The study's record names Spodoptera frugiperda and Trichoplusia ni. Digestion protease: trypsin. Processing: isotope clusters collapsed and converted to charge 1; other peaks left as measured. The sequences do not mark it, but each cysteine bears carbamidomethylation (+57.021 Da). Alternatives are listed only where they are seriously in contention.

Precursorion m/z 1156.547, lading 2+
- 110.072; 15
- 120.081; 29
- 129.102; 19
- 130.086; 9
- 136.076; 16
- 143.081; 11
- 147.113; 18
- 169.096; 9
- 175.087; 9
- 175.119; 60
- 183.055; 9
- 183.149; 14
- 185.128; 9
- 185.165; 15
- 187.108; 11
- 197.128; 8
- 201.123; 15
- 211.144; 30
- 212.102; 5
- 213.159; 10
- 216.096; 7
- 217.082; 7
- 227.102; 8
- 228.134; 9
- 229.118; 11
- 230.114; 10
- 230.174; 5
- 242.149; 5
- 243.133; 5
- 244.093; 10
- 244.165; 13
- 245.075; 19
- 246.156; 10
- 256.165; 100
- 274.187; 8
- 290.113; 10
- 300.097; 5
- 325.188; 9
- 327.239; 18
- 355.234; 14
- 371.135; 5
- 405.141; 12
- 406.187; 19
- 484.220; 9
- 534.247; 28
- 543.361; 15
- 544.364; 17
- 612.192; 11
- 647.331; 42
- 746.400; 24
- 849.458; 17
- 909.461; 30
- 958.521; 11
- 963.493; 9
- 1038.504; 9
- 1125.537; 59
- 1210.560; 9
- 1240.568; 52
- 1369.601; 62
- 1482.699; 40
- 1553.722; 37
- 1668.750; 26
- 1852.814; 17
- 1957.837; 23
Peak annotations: 256.165 (b3) | 1369.601 (y11) | 175.119 (y1) | 1125.537 (y9) | 1240.568 (y10) | 647.331 (y5) | 1482.699 (y12) | 1553.722 (y13) | 909.461 (y7) | 534.247 (y4) | 1668.750 (y14) | 746.400 (y6) | 1957.837 (y16) | 245.075 (ED internal) | 406.187 (y3) | 327.239 (a4) | 1852.814 (y15-H2O) | 136.076 (immonium Y) | 185.165 (LV-CO internal) | 355.234 (b4) | 405.141 (SW[Oxidation]D internal) | 143.081 (b2) | 187.108 (VS internal) | 213.159 (LV internal) | 246.156 (y2) | 290.113 (SW[Oxidation] internal) | 185.128 (AL internal) | 169.096 (VS-H2O internal) | 1038.504 (y8) | 217.082 (SE internal) | 243.133 (LE internal) | 242.149 (LQ internal)
Likeliest peptide: AALVSW[Oxidation]DALEDSEYVLQCAR
Confidence: 75%
Observed mass: 2311.079 Da